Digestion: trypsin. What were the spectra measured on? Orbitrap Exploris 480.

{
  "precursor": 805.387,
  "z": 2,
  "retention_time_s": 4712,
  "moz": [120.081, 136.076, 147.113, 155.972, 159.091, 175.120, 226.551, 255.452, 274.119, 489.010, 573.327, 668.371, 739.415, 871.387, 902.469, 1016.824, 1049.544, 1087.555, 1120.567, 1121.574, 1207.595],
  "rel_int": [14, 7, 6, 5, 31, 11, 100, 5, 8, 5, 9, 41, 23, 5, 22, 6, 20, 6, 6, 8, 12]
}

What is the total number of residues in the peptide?
Length: 14 residues.

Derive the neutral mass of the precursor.
Computed: 1608.759 Da. Method: (m/z − 1.00728) × 2.

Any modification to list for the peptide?
The answer is no.

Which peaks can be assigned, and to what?
175.120 y1; 668.371 y6; 739.415 y7; 902.469 y8; 1049.544 y9; 1120.567 y10; 1207.595 y11; 274.119 internal WS; 120.081 immonium F; 136.076 immonium Y; 159.091 immonium W; 1121.574 y10 13C

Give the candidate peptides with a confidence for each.
TDWSAFYAPGPEIR (99%)

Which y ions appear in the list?
y1, y6, y7, y8, y9, y10 and y11.

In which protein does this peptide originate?
FAD/NAD(P)-binding domain-containing protein (DAEQUDRAFT_444243, A0A165N6X8, Daedalea quercina), residues 95 to 108; number of other genes with the same peptide: 1.

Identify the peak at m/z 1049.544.
That's y9 at m/z 1049.544, in other words the last 9 residues (FYAPGPEIR), charge 1+.